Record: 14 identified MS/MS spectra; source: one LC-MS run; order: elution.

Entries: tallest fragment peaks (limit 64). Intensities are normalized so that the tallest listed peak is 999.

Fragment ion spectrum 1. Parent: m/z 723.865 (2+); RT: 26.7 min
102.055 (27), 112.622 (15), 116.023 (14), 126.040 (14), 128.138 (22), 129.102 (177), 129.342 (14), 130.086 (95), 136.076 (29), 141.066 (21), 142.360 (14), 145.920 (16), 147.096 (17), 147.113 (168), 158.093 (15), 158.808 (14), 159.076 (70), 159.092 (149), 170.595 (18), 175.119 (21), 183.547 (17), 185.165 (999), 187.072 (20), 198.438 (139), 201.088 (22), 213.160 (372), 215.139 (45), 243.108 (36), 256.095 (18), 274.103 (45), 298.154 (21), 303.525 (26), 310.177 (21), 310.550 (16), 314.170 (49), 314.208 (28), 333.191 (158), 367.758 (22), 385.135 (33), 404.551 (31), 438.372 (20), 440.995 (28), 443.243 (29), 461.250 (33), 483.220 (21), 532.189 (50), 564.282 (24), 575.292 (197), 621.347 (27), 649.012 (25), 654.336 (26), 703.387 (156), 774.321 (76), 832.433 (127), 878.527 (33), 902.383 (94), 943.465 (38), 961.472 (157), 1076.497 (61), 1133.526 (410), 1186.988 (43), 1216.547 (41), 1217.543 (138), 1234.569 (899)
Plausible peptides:
  VITGDEEKNQWK 0.99
Mods: none
Intensity explained: 81%
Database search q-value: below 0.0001
Organism: Schistosoma mansoni
Annotated peaks: 147.113 = y1+; 333.191 = y2+; 461.250 = y3+; 575.292 = y4+; 703.387 = y5+; 832.433 = y6+; 961.472 = y7+; 1076.497 = y8+; 1133.526 = y9+; 1234.569 = y10+; 213.160 = b2+; 314.208 = b3+; 129.102 = y1-H2O+; 130.086 = y1-NH3+; 443.243 = y3-H2O+; 943.465 = y7-H2O+; 1216.547 = y10-H2O+; 1217.543 = y10-NH3+; 185.165 = a2+; 141.066 = internal TG-H2O; 159.076 = internal TG; 215.139 = internal IT; 243.108 = internal NQ; 256.095 = internal TGD-H2O; 274.103 = internal TGD; 102.055 = Imm-E; 159.092 = Imm-W

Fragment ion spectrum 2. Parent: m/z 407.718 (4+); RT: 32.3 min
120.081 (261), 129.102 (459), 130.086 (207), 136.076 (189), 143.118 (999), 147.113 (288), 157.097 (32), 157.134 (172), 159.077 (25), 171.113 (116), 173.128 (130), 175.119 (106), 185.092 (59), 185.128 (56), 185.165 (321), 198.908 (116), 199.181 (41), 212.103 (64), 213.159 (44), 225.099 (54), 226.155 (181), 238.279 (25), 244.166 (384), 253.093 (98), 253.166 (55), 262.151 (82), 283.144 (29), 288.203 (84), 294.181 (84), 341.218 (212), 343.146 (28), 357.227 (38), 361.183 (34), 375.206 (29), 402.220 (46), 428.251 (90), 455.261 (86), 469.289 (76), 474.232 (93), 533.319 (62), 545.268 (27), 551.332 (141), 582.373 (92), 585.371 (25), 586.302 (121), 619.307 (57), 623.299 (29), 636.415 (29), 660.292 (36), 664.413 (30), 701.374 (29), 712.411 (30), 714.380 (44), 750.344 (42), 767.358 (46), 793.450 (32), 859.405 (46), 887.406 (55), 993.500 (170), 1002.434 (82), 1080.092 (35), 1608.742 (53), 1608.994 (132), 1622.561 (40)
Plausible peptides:
  GLVLDHGGRHPNMPK 0.99
Mods: none
Intensity explained: 43%
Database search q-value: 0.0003
Organism: Schistosoma mansoni
Annotated peaks: 147.113 = y1+; 244.166 = y2+; 375.206 = y3+; 586.302 = y5+; 993.500 = y9+; 623.299 = y11++; 171.113 = b2+; 129.102 = y1-H2O+; 130.086 = y1-NH3+; 226.155 = y2-H2O+; 143.118 = a2+; 343.146 = internal PNM

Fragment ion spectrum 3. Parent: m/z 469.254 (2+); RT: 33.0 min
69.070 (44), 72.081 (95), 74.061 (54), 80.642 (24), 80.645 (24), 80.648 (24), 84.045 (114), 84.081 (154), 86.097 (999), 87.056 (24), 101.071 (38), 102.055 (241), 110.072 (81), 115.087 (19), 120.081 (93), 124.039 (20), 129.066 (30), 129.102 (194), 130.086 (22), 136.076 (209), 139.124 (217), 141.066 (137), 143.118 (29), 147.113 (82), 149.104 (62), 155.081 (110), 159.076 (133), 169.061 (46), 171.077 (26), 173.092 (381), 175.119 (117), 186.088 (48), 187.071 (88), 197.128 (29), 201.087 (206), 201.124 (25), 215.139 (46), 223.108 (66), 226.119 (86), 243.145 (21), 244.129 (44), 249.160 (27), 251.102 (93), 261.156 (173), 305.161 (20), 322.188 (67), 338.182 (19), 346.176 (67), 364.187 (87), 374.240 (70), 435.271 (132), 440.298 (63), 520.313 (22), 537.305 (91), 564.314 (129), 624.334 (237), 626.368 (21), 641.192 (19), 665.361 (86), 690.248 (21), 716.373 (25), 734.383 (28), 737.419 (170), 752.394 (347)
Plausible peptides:
  AEISYLNK 0.99
Mods: none
Intensity explained: 58%
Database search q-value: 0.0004
Annotated peaks: 147.113 = y1+; 261.156 = y2+; 374.240 = y3+; 537.305 = y4+; 624.334 = y5+; 737.419 = y6+; 201.087 = b2+; 129.102 = y1-H2O+; 130.086 = y1-NH3+; 243.145 = y2-H2O+; 244.129 = y2-NH3+; 173.092 = a2+; 201.124 = internal IS; 223.108 = internal SY-CO; 251.102 = internal SY; 346.176 = internal ISY-H2O; 364.187 = internal ISY; 84.045 = Imm-E-H2O; 84.081 = Imm-K-NH3; 86.097 = Imm-L/I; 87.056 = Imm-N; 102.055 = Imm-E; 136.076 = Imm-Y

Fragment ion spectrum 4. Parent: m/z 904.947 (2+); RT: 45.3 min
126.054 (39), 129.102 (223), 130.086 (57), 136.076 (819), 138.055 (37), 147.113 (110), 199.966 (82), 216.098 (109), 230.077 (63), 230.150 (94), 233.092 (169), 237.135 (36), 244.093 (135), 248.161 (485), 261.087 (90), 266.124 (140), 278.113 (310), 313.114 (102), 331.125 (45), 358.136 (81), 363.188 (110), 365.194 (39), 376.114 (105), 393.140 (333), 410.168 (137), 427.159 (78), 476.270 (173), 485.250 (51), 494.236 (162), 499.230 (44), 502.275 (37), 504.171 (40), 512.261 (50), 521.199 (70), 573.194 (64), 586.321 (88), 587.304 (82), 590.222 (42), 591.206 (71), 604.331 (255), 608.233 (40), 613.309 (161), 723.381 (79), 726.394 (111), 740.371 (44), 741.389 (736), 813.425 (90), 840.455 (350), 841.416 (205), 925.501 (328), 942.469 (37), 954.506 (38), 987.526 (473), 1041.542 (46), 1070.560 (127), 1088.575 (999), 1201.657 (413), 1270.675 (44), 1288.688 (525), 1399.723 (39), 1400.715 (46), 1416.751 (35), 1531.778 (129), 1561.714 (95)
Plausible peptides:
  YNDQSITFVHQLDTK 0.99
Mods: none
Intensity explained: 83%
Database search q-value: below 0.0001
Organism: Schistosoma mansoni
Annotated peaks: 147.113 = y1+; 248.161 = y2+; 363.188 = y3+; 476.270 = y4+; 604.331 = y5+; 741.389 = y6+; 840.455 = y7+; 987.526 = y8+; 1088.575 = y9+; 1201.657 = y10+; 1288.688 = y11+; 1416.751 = y12+; 1531.778 = y13+; 278.113 = b2+; 393.140 = b3+; 521.199 = b4+; 608.233 = b5+; 1561.714 = b13+; 129.102 = y1-H2O+; 130.086 = y1-NH3+; 230.150 = y2-H2O+; 586.321 = y5-H2O+; 587.304 = y5-NH3+; 723.381 = y6-H2O+; 1070.560 = y9-H2O+; 1270.675 = y11-H2O+; 1399.723 = y12-NH3+; 261.087 = b2-NH3+; 376.114 = b3-NH3+; 504.171 = b4-NH3+; 590.222 = b5-H2O+; 591.206 = b5-NH3+; 216.098 = internal QS; 230.077 = internal ND; 237.135 = internal VH; 244.093 = internal DQ; 266.124 = internal HQ; 313.114 = internal DQS-H2O; 331.125 = internal DQS; 358.136 = internal NDQ; 365.194 = internal VHQ; 485.250 = internal TFVH; 494.236 = internal HQLD; 512.261 = internal FVHQ; 136.076 = Imm-Y; 1400.715 = y12-NH3+ isotope

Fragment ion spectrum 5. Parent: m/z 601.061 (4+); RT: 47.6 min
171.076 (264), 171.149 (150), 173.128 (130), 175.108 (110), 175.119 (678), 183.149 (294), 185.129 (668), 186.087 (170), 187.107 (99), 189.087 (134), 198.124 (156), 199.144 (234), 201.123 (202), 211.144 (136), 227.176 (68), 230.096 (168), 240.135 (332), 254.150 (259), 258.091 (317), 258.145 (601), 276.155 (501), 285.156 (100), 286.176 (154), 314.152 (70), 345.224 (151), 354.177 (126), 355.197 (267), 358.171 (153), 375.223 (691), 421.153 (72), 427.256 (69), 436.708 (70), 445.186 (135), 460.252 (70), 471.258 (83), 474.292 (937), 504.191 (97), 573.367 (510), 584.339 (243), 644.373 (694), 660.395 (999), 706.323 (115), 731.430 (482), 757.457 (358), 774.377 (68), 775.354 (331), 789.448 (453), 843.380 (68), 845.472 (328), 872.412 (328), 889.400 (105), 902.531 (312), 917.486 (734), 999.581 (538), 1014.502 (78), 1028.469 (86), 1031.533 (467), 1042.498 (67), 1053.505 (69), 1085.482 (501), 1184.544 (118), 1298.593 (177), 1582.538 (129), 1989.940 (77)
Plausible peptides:
  ALSTPC(cam)YTIAHNAGVNASVVVEK 0.90
Mods: carbamidomethylation on C6
Intensity explained: 36%
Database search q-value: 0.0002
Annotated peaks: 276.155 = y2+; 375.223 = y3+; 474.292 = y4+; 660.395 = y6+; 731.430 = y7+; 845.472 = y8+; 185.129 = b2+; 258.145 = y2-H2O+; 254.150 = b3-H2O+; 355.197 = b4-H2O+; 285.156 = internal VNA; 286.176 = internal TIA; 421.153 = internal PC(cam)Y; 427.256 = internal VVVE; 706.323 = internal PC(cam)YTIA

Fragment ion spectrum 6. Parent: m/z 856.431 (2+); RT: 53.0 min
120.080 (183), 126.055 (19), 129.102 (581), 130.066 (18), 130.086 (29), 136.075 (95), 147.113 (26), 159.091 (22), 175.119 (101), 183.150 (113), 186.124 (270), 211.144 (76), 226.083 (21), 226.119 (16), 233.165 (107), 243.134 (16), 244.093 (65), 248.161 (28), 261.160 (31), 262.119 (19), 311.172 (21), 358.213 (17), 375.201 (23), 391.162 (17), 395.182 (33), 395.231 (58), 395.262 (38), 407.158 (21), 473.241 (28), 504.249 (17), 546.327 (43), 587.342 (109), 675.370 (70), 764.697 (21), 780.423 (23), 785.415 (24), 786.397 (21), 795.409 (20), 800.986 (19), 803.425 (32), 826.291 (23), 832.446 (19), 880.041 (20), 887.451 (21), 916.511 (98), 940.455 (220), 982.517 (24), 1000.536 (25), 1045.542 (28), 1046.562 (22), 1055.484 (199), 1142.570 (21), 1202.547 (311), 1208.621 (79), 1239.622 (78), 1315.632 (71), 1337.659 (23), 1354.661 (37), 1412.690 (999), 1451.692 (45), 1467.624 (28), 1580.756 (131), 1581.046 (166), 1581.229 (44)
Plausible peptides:
  IFNEYELQEANLTK 0.99
Mods: none
Intensity explained: 34%
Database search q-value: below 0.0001
Organism: Schistosoma mansoni
Annotated peaks: 147.113 = y1+; 248.161 = y2+; 546.327 = y5+; 675.370 = y6+; 803.425 = y7+; 916.511 = y8+; 1045.542 = y9+; 1208.621 = y10+; 1337.659 = y11+; 1451.692 = y12+; 261.160 = b2+; 375.201 = b3+; 504.249 = b4+; 129.102 = y1-H2O+; 130.086 = y1-NH3+; 785.415 = y7-H2O+; 786.397 = y7-NH3+; 1580.756 = y13-H2O+; 233.165 = a2+; 391.162 = internal FNE; 407.158 = internal NEY; 120.080 = Imm-F; 136.075 = Imm-Y

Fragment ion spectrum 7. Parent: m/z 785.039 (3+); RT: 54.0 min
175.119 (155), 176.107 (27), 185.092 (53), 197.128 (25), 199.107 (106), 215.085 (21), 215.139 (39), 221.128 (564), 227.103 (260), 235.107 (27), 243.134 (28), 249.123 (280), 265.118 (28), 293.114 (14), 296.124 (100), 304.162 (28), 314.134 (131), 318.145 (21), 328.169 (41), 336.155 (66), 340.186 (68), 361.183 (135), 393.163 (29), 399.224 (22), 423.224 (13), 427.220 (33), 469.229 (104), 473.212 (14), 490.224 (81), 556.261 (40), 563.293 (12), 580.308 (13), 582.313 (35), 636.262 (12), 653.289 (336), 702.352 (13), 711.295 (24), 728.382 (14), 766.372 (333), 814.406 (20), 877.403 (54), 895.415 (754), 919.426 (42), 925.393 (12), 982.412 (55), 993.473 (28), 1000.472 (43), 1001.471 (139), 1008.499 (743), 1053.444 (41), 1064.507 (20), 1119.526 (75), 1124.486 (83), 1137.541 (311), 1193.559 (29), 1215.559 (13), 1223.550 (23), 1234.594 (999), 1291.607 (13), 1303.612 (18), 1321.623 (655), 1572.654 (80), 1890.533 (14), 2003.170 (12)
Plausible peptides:
  LRQDYENIQEAYQNLANDR 0.90
Mods: none
Intensity explained: 13%
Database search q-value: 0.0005
Organism: Schistosoma mansoni
Annotated peaks: 175.119 = y1+; 702.352 = y6+; 993.473 = y8+; 1064.507 = y9+; 1193.559 = y10+; 1321.623 = y11+; 919.426 = b7+; 1303.612 = y11-H2O+

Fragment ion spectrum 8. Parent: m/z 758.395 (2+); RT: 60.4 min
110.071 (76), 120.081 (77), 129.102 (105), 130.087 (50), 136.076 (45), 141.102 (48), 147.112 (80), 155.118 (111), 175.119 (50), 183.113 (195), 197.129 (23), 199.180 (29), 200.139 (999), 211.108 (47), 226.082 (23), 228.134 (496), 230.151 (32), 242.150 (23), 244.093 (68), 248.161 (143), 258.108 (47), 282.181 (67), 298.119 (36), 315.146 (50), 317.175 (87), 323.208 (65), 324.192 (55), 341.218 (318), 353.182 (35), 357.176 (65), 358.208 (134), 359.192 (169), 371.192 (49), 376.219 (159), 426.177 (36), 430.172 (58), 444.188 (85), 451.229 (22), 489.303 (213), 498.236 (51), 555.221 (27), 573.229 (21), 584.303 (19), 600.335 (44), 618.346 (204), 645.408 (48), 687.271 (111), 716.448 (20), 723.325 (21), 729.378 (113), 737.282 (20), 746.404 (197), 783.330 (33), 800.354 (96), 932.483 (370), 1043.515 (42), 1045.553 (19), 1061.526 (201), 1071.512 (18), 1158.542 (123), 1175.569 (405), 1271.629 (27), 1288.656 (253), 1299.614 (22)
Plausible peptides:
  NLLNEWQEIQTK 0.99
Mods: none
Intensity explained: 81%
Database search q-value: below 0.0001
Annotated peaks: 147.112 = y1+; 248.161 = y2+; 376.219 = y3+; 489.303 = y4+; 618.346 = y5+; 746.404 = y6+; 932.483 = y7+; 1061.526 = y8+; 1175.569 = y9+; 1288.656 = y10+; 228.134 = b2+; 341.218 = b3+; 584.303 = b5+; 129.102 = y1-H2O+; 130.087 = y1-NH3+; 230.151 = y2-H2O+; 358.208 = y3-H2O+; 359.192 = y3-NH3+; 600.335 = y5-H2O+; 729.378 = y6-NH3+; 1043.515 = y8-H2O+; 1158.542 = y9-NH3+; 1271.629 = y10-NH3+; 211.108 = b2-NH3+; 323.208 = b3-H2O+; 324.192 = b3-NH3+; 200.139 = a2+; 226.082 = internal NE-H2O; 242.150 = internal IQ; 244.093 = internal NE; 258.108 = internal QE; 315.146 = internal WQ; 353.182 = internal QEI-H2O; 357.176 = internal LNE; 371.192 = internal QEI; 426.177 = internal EWQ-H2O; 430.172 = internal NEW; 444.188 = internal EWQ; 573.229 = internal EWQE

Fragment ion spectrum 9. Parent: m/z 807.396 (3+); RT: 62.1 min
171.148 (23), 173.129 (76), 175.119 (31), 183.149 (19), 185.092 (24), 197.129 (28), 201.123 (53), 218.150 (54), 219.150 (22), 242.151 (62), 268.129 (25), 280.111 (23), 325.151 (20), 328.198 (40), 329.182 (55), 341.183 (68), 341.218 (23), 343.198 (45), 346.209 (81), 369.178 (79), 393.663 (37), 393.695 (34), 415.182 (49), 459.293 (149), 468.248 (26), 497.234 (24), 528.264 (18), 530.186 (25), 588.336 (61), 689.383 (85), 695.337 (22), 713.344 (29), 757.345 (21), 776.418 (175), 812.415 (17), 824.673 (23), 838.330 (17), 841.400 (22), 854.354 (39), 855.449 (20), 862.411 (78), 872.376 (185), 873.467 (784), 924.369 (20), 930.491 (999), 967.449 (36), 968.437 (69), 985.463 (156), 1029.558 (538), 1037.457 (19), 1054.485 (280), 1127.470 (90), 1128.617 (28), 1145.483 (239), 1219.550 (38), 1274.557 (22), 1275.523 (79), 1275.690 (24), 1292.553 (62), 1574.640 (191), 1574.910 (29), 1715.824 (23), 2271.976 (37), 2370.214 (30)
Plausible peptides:
  AGLTGNENDLC(cam)FVVGPSTELQAK 0.99
Mods: carbamidomethylation on C11
Intensity explained: 76%
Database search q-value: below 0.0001
Annotated peaks: 218.150 = y2+; 346.209 = y3+; 459.293 = y4+; 588.336 = y5+; 689.383 = y6+; 776.418 = y7+; 873.467 = y8+; 930.491 = y9+; 1029.558 = y10+; 1128.617 = y11+; 1275.690 = y12+; 242.151 = b3+; 343.198 = b4+; 757.345 = b8+; 872.376 = b9+; 985.463 = b10+; 1145.483 = b11+; 1292.553 = b12+; 201.123 = y2-NH3+; 328.198 = y3-H2O+; 329.182 = y3-NH3+; 855.449 = y8-H2O+; 497.234 = b6-NH3+; 967.449 = b10-H2O+; 968.437 = b10-NH3+; 1127.470 = b11-H2O+; 1274.557 = b12-H2O+; 1275.523 = b12-NH3+; 185.092 = internal PS; 341.183 = internal VGPS; 415.182 = internal PSTE; 528.264 = internal PSTEL

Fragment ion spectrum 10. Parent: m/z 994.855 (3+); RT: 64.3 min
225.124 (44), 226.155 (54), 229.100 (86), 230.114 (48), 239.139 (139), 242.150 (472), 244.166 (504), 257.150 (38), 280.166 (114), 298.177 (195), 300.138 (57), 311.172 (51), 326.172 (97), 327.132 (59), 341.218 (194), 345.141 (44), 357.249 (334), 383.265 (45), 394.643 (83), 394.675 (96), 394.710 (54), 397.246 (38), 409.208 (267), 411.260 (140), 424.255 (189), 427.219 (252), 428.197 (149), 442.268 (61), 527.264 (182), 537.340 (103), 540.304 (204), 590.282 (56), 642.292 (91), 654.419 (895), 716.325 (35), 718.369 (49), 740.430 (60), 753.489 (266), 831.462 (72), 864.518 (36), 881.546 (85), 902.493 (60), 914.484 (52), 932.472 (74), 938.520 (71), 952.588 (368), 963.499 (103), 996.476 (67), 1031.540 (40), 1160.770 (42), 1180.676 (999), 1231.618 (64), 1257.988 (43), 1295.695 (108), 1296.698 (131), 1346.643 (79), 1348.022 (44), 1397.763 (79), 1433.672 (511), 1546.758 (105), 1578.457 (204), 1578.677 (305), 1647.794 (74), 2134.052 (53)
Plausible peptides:
  LQVTIGQSVENTSTQTDPMAQVPTVLPK 0.90
Mods: none
Intensity explained: 62%
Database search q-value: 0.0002
Organism: Schistosoma mansoni
Annotated peaks: 244.166 = y2+; 357.249 = y3+; 654.419 = y6+; 753.489 = y7+; 881.546 = y8+; 952.588 = y9+; 1180.676 = y11+; 1295.695 = y12+; 242.150 = b2+; 341.218 = b3+; 442.268 = b4+; 740.430 = b7+; 226.155 = y2-H2O+; 864.518 = y8-NH3+; 225.124 = b2-NH3+; 424.255 = b4-H2O+; 537.340 = b5-H2O+; 229.100 = internal PM; 230.114 = internal TQ; 280.166 = internal VPT-H2O; 298.177 = internal VPT; 300.138 = internal PMA; 327.132 = internal ENT-H2O; 345.141 = internal ENT; 397.246 = internal VPTV; 411.260 = internal PTVL; 428.197 = internal PMAQ; 527.264 = internal PMAQV; 1296.698 = y12+ isotope

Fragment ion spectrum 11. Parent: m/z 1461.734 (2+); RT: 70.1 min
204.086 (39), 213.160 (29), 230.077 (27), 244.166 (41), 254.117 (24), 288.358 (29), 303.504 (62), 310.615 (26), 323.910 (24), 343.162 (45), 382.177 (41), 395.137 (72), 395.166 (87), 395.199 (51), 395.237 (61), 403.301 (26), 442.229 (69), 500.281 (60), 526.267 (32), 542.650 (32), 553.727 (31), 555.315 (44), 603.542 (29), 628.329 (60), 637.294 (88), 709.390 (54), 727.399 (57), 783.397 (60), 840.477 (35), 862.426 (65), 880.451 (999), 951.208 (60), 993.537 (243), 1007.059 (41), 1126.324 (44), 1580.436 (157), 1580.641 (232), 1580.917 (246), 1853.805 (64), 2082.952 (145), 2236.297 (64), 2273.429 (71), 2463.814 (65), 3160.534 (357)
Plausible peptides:
  LVNDITAIGTAYGFYNTDLPPADQQPK 0.90
Mods: none
Intensity explained: 48%
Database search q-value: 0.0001
Annotated peaks: 244.166 = y2+; 500.281 = y4+; 783.397 = y7+; 880.451 = y8+; 993.537 = y9+; 2082.952 = y19+; 213.160 = b2+; 442.229 = b4+; 555.315 = b5+; 727.399 = b7+; 840.477 = b8+; 709.390 = b7-H2O+; 230.077 = internal ND; 343.162 = internal NDI; 637.294 = internal PPADQQ

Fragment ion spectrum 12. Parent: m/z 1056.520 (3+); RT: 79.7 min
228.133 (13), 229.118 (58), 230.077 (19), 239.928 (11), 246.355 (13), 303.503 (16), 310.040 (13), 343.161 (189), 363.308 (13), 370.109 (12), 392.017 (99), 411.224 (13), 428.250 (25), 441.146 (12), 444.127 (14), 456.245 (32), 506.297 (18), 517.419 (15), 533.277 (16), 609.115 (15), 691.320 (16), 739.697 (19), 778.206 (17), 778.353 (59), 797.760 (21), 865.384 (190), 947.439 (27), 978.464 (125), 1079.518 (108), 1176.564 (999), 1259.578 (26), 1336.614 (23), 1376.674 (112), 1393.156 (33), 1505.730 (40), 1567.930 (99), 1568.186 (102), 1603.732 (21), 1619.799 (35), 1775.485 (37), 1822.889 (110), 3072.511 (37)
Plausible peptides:
  LDNLFNSYAGLHGFIESLPTLSSEC(cam)NIR 0.90
Mods: carbamidomethylation on C25
Intensity explained: 73%
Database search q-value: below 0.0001
Annotated peaks: 691.320 = y5+; 778.353 = y6+; 865.384 = y7+; 978.464 = y8+; 1079.518 = y9+; 1176.564 = y10+; 1376.674 = y12+; 1505.730 = y13+; 1822.889 = y16+; 229.118 = b2+; 343.161 = b3+; 456.245 = b4+; 428.250 = a4+; 228.133 = internal NL; 230.077 = internal DN

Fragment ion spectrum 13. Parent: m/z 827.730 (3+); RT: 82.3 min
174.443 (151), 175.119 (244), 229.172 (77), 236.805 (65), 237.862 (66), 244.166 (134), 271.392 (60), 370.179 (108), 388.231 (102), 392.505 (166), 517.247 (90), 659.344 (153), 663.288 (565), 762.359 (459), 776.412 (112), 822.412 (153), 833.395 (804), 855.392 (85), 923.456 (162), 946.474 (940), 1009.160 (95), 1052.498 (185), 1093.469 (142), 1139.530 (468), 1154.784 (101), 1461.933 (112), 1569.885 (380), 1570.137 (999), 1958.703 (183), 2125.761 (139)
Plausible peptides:
  ATSEM(ox)LIESDIESIIAVC(cam)DNVR 0.90
Mods: oxidation on M5 and carbamidomethylation on C18
Intensity explained: 43%
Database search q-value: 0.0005
Organism: Schistosoma mansoni
Annotated peaks: 175.119 = y1+; 388.231 = y3+; 663.288 = y5+; 833.395 = y7+; 946.474 = y8+; 762.359 = b7+; 1093.469 = b10+

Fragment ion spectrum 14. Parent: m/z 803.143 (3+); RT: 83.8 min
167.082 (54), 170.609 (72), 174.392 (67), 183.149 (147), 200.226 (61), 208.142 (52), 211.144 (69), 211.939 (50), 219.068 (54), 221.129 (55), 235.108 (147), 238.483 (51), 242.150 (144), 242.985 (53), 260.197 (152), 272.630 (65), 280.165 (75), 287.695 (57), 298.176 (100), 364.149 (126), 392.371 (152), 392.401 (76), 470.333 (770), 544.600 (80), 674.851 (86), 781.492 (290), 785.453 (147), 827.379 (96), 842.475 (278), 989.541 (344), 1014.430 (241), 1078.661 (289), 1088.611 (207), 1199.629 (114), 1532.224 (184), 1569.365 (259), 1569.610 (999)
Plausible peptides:
  KQAQIVLPSLIQVFGWEPILK 0.90
Mods: none
Intensity explained: 48%
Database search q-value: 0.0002
Organism: Schistosoma mansoni
Annotated peaks: 260.197 = y2+; 470.333 = y4+; 785.453 = y6+; 842.475 = y7+; 989.541 = y8+; 1088.611 = y9+; 781.492 = b7+; 1078.661 = b10+; 183.149 = internal LP-CO; 211.144 = internal LP; 242.150 = internal QI; 280.165 = internal LPS-H2O; 298.176 = internal LPS

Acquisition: Source organism: Schistosoma mansoni. Enzyme used for proteolysis: trypsin.